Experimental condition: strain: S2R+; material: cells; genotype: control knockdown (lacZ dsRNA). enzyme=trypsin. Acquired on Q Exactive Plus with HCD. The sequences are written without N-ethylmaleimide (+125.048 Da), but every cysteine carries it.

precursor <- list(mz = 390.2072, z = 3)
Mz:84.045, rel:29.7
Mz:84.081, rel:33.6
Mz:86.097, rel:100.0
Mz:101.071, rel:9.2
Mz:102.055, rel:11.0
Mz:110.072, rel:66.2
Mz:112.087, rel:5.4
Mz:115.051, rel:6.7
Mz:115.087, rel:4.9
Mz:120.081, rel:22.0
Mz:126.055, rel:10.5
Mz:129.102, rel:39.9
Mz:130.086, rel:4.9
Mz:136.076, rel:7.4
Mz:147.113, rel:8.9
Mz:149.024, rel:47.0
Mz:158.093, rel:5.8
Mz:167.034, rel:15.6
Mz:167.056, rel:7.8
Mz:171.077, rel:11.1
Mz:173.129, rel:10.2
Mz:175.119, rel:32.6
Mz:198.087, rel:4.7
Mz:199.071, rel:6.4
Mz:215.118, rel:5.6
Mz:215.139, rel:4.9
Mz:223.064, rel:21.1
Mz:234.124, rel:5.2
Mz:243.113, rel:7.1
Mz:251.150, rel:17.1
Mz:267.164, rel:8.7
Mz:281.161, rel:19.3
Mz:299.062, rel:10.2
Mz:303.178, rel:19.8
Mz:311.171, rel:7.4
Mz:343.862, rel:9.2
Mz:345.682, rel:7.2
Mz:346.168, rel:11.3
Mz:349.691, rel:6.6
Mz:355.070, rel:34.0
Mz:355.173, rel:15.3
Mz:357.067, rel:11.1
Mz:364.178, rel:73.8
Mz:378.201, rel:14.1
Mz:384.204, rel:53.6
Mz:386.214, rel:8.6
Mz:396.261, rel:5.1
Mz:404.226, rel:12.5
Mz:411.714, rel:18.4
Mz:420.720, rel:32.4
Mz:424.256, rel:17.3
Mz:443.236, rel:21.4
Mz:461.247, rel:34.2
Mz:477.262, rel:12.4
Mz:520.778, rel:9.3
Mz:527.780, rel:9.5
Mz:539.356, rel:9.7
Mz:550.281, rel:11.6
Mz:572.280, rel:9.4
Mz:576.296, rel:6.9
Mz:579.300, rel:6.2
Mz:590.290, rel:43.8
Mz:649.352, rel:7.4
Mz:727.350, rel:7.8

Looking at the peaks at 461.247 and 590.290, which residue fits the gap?
The spacing comes out at 129.043. That corresponds to glutamate (E), residue mass 129.043.

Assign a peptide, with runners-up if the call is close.
QSLLHEGTGAR
Confidence: near certain, 99%

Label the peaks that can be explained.
mz,ion
86.097,imm L/I
364.178,y7++
110.072,imm H
384.204,parent-H2O+++
590.290,y6
461.247,y5
175.119,y1
420.720,y8++
84.045,imm E-H2O
443.236,y5-H2O
303.178,y3
281.161,b5-H2O++
411.714,y8-H2O++
424.256,b4-H2O
251.150,int(LH)
355.173,y7-H2O++
404.226,y4
477.262,y9++
102.055,imm E
572.280,y6-H2O
520.778,y10++
101.071,a1
386.214,y4-H2O
727.350,y7
311.171,b3-H2O
345.682,b6-H2O++
199.071,b2-NH3
158.093,y1-NH3
112.087,imm R-NH3
198.087,b2-H2O